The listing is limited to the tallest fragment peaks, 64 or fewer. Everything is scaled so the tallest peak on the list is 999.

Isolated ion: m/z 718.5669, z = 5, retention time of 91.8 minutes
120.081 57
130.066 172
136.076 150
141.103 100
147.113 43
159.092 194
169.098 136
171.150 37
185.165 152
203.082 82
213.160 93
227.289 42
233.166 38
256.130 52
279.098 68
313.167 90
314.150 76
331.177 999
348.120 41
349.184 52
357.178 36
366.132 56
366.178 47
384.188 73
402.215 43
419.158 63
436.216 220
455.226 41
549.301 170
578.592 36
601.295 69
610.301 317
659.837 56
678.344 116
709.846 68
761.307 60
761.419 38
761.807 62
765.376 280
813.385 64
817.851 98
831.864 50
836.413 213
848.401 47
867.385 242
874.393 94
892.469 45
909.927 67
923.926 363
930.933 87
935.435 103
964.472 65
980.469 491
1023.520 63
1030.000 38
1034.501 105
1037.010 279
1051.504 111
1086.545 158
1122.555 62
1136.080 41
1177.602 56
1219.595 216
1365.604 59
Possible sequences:
#1 IVDDSMIGEHAQHNDAILLVVVPASQASEISSSR - 99%
Theoretical neutral mass: 3587.7890 Da; Error: +2.5 ppm; Intensity explained: 68%; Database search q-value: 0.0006; Neutral mass: 3587.798 Da; Order not fixed by the main ion series: I1-V2, D3-D15, P23-A24, S32-R34
Annotation:
ion	m/z
y3	349.184
y4	436.216
y5	549.301
y6	678.344
y7	765.376
y8	836.413
y9	964.472
y10	1051.504
y12	1219.595
y12++	610.301
y13++	659.837
b2	213.160
b15++	831.864
b16++	867.385
b16+++	578.592
b17++	923.926
b18++	980.469
b19++	1037.010
b20++	1086.545
b21++	1136.080
y3-H2O	331.177
y12-H2O++	601.295
b8-H2O	813.385
a2	185.165
int(PA-CO)	141.103
int(PA)	169.098
int(PAS)	256.130
int(PASQ)	384.188
int(PASQA)	455.226

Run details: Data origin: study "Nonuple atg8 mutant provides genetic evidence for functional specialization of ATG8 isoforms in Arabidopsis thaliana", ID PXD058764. Sample organism: Arabidopsis thaliana. Conditions of this sample: strain: Col-0; material: seedlings, 7-day-old; extract: streptavidin pull-down of biotinylated proteins, on-bead trypsin digest. Digestion: trypsin. MS2 spectra: HCD, acquired on Orbitrap Exploris 480.